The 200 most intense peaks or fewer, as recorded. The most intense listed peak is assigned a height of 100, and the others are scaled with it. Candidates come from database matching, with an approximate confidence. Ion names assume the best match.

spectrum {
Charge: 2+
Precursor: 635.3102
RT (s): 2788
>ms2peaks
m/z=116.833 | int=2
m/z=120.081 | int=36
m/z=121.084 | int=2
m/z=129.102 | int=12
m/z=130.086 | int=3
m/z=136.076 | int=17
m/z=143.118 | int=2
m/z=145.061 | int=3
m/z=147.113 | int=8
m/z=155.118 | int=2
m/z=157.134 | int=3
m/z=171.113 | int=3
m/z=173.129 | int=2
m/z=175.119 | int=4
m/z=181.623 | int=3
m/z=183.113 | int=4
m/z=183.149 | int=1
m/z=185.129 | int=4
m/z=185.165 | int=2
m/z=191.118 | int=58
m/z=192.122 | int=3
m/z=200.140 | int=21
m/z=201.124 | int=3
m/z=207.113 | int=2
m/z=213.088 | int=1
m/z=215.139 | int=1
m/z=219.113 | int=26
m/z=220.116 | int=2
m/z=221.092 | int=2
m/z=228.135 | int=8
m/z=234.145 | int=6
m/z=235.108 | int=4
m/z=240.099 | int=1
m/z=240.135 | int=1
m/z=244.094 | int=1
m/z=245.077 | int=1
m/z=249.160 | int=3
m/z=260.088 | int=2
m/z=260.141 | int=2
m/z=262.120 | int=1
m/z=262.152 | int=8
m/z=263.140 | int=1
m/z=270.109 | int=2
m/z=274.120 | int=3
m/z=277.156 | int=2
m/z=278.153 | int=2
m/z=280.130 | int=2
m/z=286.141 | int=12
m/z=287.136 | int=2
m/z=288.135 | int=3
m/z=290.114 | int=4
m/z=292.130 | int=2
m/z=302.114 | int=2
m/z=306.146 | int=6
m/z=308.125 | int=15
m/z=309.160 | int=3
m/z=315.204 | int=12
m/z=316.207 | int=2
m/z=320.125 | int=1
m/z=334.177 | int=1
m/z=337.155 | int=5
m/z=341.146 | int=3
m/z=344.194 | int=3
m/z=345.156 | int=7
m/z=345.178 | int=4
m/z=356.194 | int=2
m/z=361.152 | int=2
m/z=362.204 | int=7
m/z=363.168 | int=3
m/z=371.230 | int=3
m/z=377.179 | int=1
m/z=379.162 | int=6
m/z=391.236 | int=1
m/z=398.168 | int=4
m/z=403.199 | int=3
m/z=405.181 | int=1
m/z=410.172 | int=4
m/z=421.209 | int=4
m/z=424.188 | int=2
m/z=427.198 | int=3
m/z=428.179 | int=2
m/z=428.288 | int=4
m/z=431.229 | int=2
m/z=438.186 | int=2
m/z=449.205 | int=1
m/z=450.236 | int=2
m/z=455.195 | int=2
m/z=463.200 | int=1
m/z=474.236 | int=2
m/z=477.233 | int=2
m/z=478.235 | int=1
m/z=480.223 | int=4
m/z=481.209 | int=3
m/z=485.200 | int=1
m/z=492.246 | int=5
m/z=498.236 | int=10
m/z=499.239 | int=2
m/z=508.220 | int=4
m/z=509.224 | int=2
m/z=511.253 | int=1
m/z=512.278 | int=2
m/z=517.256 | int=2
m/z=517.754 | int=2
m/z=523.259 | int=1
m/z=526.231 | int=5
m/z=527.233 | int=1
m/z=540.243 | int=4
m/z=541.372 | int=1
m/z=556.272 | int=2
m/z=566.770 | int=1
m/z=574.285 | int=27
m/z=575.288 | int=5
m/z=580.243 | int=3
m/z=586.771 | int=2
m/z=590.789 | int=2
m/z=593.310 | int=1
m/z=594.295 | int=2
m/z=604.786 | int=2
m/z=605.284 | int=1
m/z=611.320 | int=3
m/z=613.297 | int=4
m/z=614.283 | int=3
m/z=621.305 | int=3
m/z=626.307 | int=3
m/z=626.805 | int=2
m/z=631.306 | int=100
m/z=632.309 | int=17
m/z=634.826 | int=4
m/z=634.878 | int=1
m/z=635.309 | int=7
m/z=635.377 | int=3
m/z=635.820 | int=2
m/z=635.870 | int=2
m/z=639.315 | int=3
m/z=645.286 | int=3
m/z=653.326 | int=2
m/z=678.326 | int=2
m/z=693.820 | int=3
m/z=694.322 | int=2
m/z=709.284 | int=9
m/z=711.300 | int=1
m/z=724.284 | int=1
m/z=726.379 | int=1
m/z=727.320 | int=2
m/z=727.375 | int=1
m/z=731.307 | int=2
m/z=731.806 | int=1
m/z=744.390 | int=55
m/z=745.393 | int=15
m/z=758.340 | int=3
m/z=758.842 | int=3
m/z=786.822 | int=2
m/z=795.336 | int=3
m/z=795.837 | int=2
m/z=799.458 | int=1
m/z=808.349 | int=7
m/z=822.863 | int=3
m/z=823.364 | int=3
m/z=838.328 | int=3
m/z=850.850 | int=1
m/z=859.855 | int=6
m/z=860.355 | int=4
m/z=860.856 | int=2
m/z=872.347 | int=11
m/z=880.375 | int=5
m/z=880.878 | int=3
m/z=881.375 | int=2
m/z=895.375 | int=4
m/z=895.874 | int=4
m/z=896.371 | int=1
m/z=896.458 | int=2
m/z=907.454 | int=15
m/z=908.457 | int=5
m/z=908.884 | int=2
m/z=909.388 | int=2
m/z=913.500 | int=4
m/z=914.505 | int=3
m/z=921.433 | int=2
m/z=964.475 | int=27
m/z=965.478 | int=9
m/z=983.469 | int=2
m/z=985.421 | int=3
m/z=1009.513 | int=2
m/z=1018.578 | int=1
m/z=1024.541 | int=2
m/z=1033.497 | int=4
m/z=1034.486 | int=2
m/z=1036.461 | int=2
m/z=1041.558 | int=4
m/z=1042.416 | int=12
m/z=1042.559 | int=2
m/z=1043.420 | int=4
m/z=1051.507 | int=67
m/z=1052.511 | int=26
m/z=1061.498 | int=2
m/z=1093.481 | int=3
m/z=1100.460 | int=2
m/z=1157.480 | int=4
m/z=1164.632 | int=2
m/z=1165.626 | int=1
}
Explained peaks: 120.081 imm. F, 121.084 imm. F 13C, 129.102 y1-H2O, 130.086 y1-NH3, 136.076 imm. Y, 143.118 int. LG-CO, 145.061 int. SG, 147.113 y1, 171.113 int. LG, 191.118 a2, 192.122 a2 13C, 207.113 int. FS-CO, 213.088 int. PD, 219.113 b2, 220.116 b2 13C, 221.092 int. GY, 234.145 y2, 235.108 int. FS, 244.094 int. DQ, 249.160 int. YL-CO, 270.109 int. GPD, 274.120 int. FSG-H2O, 277.156 int. YL, 278.153 a3, 288.135 b3-H2O, 290.114 int. SGY-H2O, 292.130 int. FSG, 306.146 b3, 308.125 int. SGY, 334.177 int. GYL, 341.146 int. PDQ, 344.194 y3-H2O, 345.156 b4-H2O, 345.178 y3-NH3, 362.204 y3, 363.168 b4, 398.168 int. GPDQ, 421.209 int. SGYL, 428.179 int. PDQS, 431.229 int. YLGP, 455.195 int. FSGY, 477.233 y4, 478.235 y4 13C, 498.236 a5, 499.239 a5 13C, 508.220 b5-H2O, 509.224 b5-H2O 13C, 517.256 y10-H2O++, 517.754 y10-H2O++ 13C, 526.231 b5, 527.233 b5 13C, 556.272 y5-H2O, 574.285 y5, 575.288 y5 13C, 590.789 y11-H2O++, 611.320 a6, 613.297 y6-H2O, 614.283 y6-NH3, 621.305 b6-H2O, 626.307 precursor-H2O++, 626.805 precursor-H2O++ 13C, 631.306 y6, 632.309 y6 13C, 635.309 precursor++, 639.315 b6, 678.326 b7-H2O, 726.379 y7-H2O, 744.390 y7, 745.393 y7 13C, 907.454 y8, 908.457 y8 13C, 964.475 y9, 965.478 y9 13C, 1033.497 y10-H2O, 1034.486 y10-NH3, 1051.507 y10, 1052.511 y10 13C
Proposed peptide: AFSGYLGPDQSK
Confidence: very strong
Modifications: none
Formula: C57H84N14O19
Mass error: +1.7 ppm
Bonds covered: 10 of 11
Observed mass: 1268.606 Da

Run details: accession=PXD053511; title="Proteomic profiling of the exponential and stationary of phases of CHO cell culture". Origin (species): Cricetulus griseus. Cells treated briefly with cycloheximide, pelleted, RIPA lysis with sonication, semi-automated SP3 tryptic digestion; nano-LC C18 (50 cm PepMap) 140 min gradient, Orbitrap Eclipse positive-mode DDA with HCD, Orbitrap MS2. Recorded for this sample: strain: CHO-K1GS (non-antibody producing); material: cell pellet; medium: CD FortiCHO with 4 mM L-glutamine; treatment: cycloheximide before harvest; dose: 100 µg/ml for 5 min; time: 96 h (exponential phase). The protein sample was treated with trypsin for digestion. Fragment spectra were generated by HCD and measured on Orbitrap Eclipse.